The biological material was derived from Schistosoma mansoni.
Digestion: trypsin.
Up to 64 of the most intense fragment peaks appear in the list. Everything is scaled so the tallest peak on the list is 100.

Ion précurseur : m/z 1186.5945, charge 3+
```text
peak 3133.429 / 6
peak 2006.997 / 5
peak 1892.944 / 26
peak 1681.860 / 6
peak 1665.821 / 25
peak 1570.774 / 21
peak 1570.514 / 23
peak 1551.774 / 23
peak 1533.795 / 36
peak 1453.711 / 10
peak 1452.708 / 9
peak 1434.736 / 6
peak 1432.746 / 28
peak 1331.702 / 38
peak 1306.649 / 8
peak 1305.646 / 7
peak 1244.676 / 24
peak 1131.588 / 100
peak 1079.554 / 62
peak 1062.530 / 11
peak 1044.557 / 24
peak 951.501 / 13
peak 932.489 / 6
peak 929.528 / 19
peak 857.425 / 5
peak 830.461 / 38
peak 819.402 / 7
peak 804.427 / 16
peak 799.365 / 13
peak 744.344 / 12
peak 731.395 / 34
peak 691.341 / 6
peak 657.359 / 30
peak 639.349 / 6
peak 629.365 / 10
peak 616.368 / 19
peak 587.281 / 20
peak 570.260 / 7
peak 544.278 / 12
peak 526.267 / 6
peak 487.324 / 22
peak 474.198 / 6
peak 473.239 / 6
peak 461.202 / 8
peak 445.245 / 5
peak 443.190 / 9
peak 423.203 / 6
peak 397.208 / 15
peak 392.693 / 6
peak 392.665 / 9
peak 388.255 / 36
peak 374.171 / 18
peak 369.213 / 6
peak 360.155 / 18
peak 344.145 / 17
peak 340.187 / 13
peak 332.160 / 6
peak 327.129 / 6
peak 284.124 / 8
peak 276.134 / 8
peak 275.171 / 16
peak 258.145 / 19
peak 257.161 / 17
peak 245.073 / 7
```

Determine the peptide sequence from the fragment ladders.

Charge 3+ and m/z 1186.5945 put the neutral mass of the precursor at 3556.762 Da.

The y ions, taken from the C-terminus, build up from water plus a proton (19.018):
y2 275.171: +256.153 = a gap that could be K + Q
y3 388.255: +113.084 = L/I
y4 487.324: +99.069 = V
y5 616.368: +129.044 = E
y6 731.395: +115.027 = D
y7 830.461: +99.066 = V
y8 929.528: +99.067 = V
y9 1044.557: +115.029 = D
y10 1131.588: +87.031 = S
y11 1244.676: +113.088 = L/I
y12 1331.702: +87.026 = S
y13 1432.746: +101.044 = T
y14 1533.795: +101.049 = T
y 1892.944: +359.149 = an open gap
y 2006.997: +114.053 = N
MH+ - last y ion: 1550.77 = an open gap

b series from the N-terminal end, starting value H+ (1.007):
b 544.278: +543.271 = an open gap
b 657.359: +113.081 = L/I
b 804.427: +147.068 = F
b 951.501: +147.074 = F
b 1079.554: +128.053 = Q
b 1305.646: +226.092 = a gap that could be E + P
b 1452.708: +147.062 = F
b 1551.774: +99.066 = V
b 1665.821: +114.047 = N

Putting the steps together: <gap 543.271>LFFQ<gap 226.092>FVN<gap 359.149>TTSLSDVVDEVL<gap 256.153>. This is not a full sequence. Read L as L or I.

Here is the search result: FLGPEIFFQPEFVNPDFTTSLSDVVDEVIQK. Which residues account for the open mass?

FLGPE weighs 543.269, for the gap of 543.271.
PE weighs 226.095, for the gap of 226.092.
PDF weighs 359.148, for the gap of 359.149.
QK weighs 256.154, for the gap of 256.153.
Peptide mass: 3556.765 Da (calculated).

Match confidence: 99%
Peak assignments: y10 1131.588; b9 1079.554; y12 1331.702; y7 830.461; y14 1533.795; y3 388.255; y6 731.395; b6 657.359; y13 1432.746; y17 1892.944; b14 1665.821; y9 1044.557; y11 1244.676; b13 1551.774; y4 487.324; int(PEFVN) 587.281; y5 616.368; y2-NH3 258.145; y8 929.528; int(PDF) 360.155; int(PEF) 374.171; y2-H2O 257.161; int(VDE) 344.145; b7 804.427; y2 275.171; int(LGPE) 397.208; int(PEI) 340.187; b8 951.501; b5 544.278; b9-NH3 1062.530; b12 M+1 1453.711; a6 629.365; b12 1452.708; int(PDFT) 461.202; b11 M+1 1306.649; int(FQ) 276.134; int(GPE) 284.124; b11 1305.646; int(NPD) 327.129; int(NPDF) 474.198; b6-H2O 639.349; b5-H2O 526.267; int(FFQ) 423.203; int(PEFV) 473.239; y18 2006.997